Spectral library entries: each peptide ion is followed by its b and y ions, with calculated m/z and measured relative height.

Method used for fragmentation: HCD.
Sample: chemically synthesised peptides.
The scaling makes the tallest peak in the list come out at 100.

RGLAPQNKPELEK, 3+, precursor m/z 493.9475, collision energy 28
147.113 | 21 "y1"
248.156 | 4 "b5++"
276.155 | 5 "y2"
308.171 | 5 "y5++"
312.185 | 3 "b6++"
327.214 | 8 "b3"
372.219 | 2 "y6++"
389.239 | 11 "y3"
398.251 | 100 "b4"
429.240 | 5 "y7++"
433.254 | 1 "b8++"
493.269 | 1 "y8++"
495.304 | 4 "b5"
518.282 | 1 "y4"
541.796 | 10 "y9++"
546.301 | 10 "b10++"
577.314 | 1 "y10++"
602.844 | 9 "b11++"
615.335 | 81 "y5"
623.362 | 31 "b6"
667.365 | 16 "b12++"
737.405 | 25 "b7"
743.430 | 10 "y6"
857.473 | 20 "y7"
865.500 | 7 "b8"

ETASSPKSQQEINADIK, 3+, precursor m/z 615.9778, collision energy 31
147.113 | 19 "y1"
231.098 | 13 "b2"
260.197 | 46 "y2"
302.135 | 2 "b3"
337.198 | 2 "y6++"
375.224 | 9 "y3"
446.261 | 9 "y4"
560.304 | 31 "y5"
637.341 | 11 "y11++"
673.388 | 29 "y6"
685.867 | 100 "y12++"
729.383 | 35 "y13++"
772.899 | 36 "y14++"
802.430 | 26 "y7"
808.418 | 49 "y15++"
858.942 | 5 "y16++"
930.489 | 10 "y8"
1058.548 | 5 "y9"
1145.580 | 19 "y10"
1273.675 | 1 "y11"
1370.727 | 1 "y12"

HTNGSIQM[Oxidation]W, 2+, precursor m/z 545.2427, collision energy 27
205.097 | 64 "y1"
239.114 | 11 "b2"
305.651 | 12 "b6++"
352.133 | 82 "y2"
369.680 | 25 "b7++"
410.178 | 5 "b4"
443.198 | 41 "b8++"
480.191 | 10 "y3"
497.210 | 28 "b5"
593.275 | 10 "y4"
610.294 | 42 "b6"
738.353 | 100 "b7"
885.388 | 59 "b8"

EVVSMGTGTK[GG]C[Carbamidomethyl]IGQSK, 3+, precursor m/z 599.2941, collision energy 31
147.113 | 24 "y1"
229.118 | 46 "b2"
234.145 | 34 "y2"
328.187 | 5 "b3"
362.203 | 8 "y3"
419.225 | 67 "y4"
467.742 | 17 "y7++"
518.266 | 7 "y8++"
532.309 | 22 "y5"
546.777 | 27 "y9++"
597.301 | 27 "y10++"
625.812 | 96 "y11++"
691.332 | 69 "y12++"
692.340 | 66 "y6"
717.839 | 7 "b13++"
734.848 | 100 "y13++"
784.382 | 48 "y14++"
934.477 | 28 "y7"
1035.525 | 12 "y8"
1092.547 | 28 "y9"
1250.616 | 23 "y11"

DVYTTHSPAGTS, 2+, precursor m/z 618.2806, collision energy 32
106.050 | 50 "y1"
207.098 | 58 "y2"
215.103 | 100 "b2"
264.119 | 7 "y3"
378.166 | 21 "b3"
432.209 | 57 "y5"
479.214 | 12 "b4"
515.235 | 5 "b10++"
519.241 | 35 "y6"
656.300 | 20 "y7"
717.320 | 28 "b6"
757.348 | 22 "y8"
804.352 | 89 "b7"
858.395 | 50 "y9"
901.405 | 8 "b8"
972.442 | 59 "b9"
1021.458 | 88 "y10"
1029.464 | 64 "b10"
1130.511 | 9 "b11"

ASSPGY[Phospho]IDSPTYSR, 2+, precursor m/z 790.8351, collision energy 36
159.076 | 1 "b2"
175.119 | 12 "y1"
262.151 | 11 "y2"
425.214 | 7 "y3"
526.262 | 5 "y4"
623.315 | 47 "y5"
668.284 | 100 "y11++"
710.347 | 90 "y6"
711.800 | 5 "y12++"
825.374 | 57 "y7"
938.458 | 37 "y8"
1181.487 | 21 "y9"
1238.509 | 37 "y10"
1335.562 | 10 "y11"

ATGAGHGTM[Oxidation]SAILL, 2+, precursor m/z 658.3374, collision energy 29
132.102 | 7 "y1"
173.092 | 5 "b2"
230.114 | 1 "b3"
245.186 | 93 "y2"
358.270 | 2 "y3"
400.671 | 3 "b9++"
444.187 | 29 "b10++"
479.706 | 56 "b11++"
495.231 | 6 "b6"
536.248 | 17 "b12++"
552.253 | 2 "b7"
592.790 | 4 "b13++"
653.300 | 3 "b8"
800.336 | 5 "b9"
887.368 | 9 "b10"
958.405 | 74 "b11"
1071.489 | 100 "b12"
1184.573 | 6 "b13"

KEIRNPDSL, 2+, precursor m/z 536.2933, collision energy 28
219.134 | 27 "y2"
427.230 | 100 "b7++"
431.214 | 18 "y4"
470.746 | 64 "b8++"
641.373 | 27 "b5"
701.358 | 18 "y6"
814.442 | 64 "y7"
853.453 | 27 "b7"
943.484 | 91 "y8"